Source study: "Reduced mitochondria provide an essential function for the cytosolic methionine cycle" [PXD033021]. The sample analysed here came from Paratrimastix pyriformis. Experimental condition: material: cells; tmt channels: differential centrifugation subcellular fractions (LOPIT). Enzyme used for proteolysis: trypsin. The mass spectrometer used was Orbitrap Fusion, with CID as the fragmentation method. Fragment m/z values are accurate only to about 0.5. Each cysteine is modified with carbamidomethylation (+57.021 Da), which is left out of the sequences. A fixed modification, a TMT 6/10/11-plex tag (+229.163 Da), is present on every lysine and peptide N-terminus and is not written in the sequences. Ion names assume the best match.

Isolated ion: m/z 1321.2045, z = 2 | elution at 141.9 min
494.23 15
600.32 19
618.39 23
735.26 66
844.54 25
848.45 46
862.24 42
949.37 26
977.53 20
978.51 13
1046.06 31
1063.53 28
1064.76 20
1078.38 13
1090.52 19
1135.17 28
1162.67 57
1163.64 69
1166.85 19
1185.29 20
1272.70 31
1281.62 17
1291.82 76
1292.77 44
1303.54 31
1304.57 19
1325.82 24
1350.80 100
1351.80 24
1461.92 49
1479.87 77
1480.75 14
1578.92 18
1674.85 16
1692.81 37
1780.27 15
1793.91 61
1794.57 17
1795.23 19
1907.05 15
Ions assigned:
494.23 → b2
600.32 → y3-H2O
618.39 → y3
735.26 → b4
844.54 → y5-H2O
848.45 → b5
862.24 → y5
949.37 → b6
977.53 → y6
978.51 → y6 13C
1063.53 → b7
1090.52 → y7
1162.67 → b8
1291.82 → b9
1292.77 → b9 13C
1350.80 → y9
1351.80 → y9 13C
1479.87 → y10
1480.75 → y10 13C
1578.92 → y11
1674.85 → y12-H2O
1692.81 → y12
1793.91 → y13
1907.05 → y14
Sequences that fit:
1. TYIQLTNVEPYLDEDELK [firm]
Mods: only the fixed ones; Precursor error: +0.2 ppm; Explained intensity: 68%; Cleavages seen: 11 of 17; Protein: Dedicator of cytokinesis protein 7 (PAPYR_8543, A0ABQ8UAH6); Location: 1092-1109; Precursor neutral mass: 2640.394 Da; Order not shown by the fragments: T1-Y2, I3-Q4, P10-Y11, E14-D15, E16-K18